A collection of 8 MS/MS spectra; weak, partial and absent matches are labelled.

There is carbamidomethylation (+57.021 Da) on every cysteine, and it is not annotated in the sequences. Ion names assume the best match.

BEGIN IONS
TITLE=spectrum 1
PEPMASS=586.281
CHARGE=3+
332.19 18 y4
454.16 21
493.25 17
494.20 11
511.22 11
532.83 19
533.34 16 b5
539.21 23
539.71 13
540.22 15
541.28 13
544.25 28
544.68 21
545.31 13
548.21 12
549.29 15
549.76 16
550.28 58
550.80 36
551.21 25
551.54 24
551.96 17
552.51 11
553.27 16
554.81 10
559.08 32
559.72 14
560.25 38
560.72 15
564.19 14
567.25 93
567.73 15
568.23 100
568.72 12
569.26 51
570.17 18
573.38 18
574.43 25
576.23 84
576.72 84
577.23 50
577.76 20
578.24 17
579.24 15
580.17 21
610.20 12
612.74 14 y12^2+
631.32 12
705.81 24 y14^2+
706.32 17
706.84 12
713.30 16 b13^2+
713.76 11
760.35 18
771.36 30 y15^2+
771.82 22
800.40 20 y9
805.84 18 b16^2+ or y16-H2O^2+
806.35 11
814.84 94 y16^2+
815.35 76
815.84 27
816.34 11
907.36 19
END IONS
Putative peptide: KSMSVYCTPAKGDGGAK
Estimated confidence: probable, 90%

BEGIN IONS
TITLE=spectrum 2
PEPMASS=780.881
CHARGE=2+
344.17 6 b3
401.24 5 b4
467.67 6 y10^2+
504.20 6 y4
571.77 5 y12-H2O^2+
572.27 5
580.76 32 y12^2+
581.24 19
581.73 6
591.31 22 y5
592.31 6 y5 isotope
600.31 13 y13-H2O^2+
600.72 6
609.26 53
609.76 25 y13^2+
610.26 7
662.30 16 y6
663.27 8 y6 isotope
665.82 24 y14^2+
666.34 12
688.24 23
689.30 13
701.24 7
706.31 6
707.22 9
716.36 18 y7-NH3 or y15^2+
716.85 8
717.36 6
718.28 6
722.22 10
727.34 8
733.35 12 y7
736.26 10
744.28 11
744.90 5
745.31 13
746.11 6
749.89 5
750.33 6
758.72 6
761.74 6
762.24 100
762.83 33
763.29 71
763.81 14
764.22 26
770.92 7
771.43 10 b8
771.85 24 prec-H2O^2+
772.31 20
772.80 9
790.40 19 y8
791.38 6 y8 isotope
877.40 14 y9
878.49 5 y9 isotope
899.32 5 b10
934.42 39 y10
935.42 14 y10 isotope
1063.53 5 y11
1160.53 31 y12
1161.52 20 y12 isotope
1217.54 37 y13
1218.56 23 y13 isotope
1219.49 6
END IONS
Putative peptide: [Acetyl]-STLGPEGSGAASSNKR
Estimated confidence: secure, 99%

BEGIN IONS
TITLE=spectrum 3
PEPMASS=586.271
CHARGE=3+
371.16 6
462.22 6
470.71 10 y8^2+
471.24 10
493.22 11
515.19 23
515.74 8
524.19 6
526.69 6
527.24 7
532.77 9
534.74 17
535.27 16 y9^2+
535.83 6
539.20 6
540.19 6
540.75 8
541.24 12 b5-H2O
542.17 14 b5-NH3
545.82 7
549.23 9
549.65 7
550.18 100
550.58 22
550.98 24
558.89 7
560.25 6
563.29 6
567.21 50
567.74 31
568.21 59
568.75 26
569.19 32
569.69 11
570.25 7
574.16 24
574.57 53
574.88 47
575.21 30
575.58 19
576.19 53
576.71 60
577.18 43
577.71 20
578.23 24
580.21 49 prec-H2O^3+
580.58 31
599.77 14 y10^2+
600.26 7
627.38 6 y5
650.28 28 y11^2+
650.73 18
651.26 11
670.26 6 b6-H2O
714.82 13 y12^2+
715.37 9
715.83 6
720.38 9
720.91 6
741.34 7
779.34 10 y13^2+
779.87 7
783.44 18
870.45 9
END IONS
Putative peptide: QAEETEEQANTHLTR
Estimated confidence: probable, 95%

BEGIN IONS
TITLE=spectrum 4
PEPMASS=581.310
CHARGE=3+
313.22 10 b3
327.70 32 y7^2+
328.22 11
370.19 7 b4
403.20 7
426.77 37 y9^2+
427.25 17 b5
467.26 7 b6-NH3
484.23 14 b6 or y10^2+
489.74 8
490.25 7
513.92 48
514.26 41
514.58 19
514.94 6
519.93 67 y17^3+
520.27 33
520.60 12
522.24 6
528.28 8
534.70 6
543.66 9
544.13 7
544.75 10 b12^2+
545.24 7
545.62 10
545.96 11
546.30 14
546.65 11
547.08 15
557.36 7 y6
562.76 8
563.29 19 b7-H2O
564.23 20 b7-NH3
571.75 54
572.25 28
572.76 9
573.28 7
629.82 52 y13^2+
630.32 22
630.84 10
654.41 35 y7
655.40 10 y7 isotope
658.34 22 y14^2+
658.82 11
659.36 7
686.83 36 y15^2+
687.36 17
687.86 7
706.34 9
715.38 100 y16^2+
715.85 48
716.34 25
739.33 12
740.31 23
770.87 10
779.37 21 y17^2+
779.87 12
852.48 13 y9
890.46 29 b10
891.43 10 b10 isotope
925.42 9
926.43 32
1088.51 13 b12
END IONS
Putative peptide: LAQGGGPPPDPTPGGAKPK
Estimated confidence: probable, 90%

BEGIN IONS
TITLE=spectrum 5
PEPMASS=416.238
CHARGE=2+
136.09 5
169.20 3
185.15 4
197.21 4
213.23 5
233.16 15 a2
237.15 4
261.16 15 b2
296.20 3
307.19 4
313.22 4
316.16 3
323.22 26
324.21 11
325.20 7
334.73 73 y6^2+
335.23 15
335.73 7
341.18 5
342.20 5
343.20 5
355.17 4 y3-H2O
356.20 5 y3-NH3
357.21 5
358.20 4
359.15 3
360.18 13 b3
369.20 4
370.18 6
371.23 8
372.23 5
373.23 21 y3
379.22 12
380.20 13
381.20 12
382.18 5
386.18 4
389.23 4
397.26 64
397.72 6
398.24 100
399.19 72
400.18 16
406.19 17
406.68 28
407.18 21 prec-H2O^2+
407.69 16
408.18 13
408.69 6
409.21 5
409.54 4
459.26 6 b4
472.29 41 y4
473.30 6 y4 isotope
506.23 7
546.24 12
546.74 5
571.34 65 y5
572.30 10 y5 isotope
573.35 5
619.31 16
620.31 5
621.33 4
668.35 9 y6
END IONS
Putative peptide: YPVVTPR
Estimated confidence: favoured, 65%

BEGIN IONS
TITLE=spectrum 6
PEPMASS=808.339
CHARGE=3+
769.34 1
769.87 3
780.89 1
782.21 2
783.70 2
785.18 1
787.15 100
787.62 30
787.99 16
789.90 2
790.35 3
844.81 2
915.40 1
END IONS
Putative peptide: not identified

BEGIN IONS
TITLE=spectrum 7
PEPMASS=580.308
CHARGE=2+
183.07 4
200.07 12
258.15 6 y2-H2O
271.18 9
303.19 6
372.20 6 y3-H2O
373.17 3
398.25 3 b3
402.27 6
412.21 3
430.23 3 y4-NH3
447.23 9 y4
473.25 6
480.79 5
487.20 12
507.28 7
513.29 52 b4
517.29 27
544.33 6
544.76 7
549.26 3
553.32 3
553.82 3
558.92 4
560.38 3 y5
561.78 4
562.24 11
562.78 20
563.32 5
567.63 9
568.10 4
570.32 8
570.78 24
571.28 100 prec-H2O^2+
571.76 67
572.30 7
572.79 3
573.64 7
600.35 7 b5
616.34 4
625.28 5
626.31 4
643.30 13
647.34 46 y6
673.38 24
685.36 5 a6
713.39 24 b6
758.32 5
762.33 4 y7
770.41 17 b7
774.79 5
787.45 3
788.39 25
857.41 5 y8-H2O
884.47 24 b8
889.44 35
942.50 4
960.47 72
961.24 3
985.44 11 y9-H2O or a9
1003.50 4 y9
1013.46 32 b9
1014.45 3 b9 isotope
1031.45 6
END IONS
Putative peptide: RQLDSLGNEK
Estimated confidence: probable, 95%

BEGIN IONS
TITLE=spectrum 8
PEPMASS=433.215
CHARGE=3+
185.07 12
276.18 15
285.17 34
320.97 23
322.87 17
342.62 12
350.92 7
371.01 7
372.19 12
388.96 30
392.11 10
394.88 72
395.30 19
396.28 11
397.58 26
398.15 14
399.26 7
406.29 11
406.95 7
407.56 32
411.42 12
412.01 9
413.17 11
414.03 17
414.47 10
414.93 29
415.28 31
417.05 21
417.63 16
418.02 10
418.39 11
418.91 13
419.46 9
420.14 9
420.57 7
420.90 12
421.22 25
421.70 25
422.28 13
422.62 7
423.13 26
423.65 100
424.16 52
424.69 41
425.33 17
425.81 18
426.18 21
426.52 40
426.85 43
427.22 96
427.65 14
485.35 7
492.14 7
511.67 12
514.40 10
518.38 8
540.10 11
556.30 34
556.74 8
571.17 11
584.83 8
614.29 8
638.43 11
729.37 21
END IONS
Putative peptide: unassigned

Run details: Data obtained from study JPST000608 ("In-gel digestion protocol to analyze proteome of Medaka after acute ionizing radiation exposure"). The sample was digested using trypsin. Expect fragment mass errors of up to 0.5 m/z.